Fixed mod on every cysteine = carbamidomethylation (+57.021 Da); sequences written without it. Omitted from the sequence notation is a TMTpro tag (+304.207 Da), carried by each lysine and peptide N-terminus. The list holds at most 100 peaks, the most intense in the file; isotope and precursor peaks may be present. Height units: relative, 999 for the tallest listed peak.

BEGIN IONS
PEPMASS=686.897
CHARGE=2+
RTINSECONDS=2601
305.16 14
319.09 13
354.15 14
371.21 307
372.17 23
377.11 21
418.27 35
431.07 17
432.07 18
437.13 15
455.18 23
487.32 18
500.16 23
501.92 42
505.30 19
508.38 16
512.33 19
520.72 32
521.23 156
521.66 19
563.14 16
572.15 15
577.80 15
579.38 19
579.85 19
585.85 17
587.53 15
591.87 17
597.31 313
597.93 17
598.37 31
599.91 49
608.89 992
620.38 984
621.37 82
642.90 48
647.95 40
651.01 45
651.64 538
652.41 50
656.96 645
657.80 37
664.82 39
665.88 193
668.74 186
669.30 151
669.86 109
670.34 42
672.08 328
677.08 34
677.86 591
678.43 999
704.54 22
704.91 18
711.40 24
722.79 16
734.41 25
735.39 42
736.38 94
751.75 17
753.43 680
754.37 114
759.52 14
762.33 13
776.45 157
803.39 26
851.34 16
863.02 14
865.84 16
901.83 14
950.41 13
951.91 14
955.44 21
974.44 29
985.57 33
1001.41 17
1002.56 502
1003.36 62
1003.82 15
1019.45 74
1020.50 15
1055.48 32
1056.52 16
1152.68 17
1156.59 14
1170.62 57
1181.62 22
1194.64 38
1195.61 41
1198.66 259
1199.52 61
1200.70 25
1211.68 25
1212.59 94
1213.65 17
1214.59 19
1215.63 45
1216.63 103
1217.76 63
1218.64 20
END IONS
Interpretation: LSDRPEPVR - 99%
Modified residues: only the fixed ones | Chemical formula: C53[13C]7H102N16[15N]2O18 | Monoisotopic mass: 1371.7795 Da | Intensity explained: 42% | Bond coverage: 5 of 8 | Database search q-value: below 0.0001 | Taxon: Streptomyces formicae | Order not shown by the fragments: S2-D3, P5-E6, P7-V8
Annotated peaks: y3+ 371.21; y3+ iso1 372.17; b1+ 418.27; y5+ 597.31; b3+ 620.38; b3+ iso1 621.37; parent-H2O++ 677.86; y6-H2O+ 735.39; y6-NH3+ 736.38; y6+ 753.43; y6+ iso1 754.37; b4+ 776.45; y8+ 955.44; b6-NH3+ 985.57; b6+ 1002.56; b6+ iso1 1003.36; a8+ 1170.62; b8-NH3+ 1181.62; b8+ 1198.66; b8+ iso1 1199.52

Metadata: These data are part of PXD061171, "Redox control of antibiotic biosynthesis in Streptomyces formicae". Organism(s): Streptomyces formicae. Conditions of this sample: material: whole-cell biomass; medium: SFM agar; time: 5 days growth. The sample was digested using trypsin. The spectra come from Orbitrap Eclipse, and fragmentation was by CID. Fragment m/z values are accurate only to about 0.5.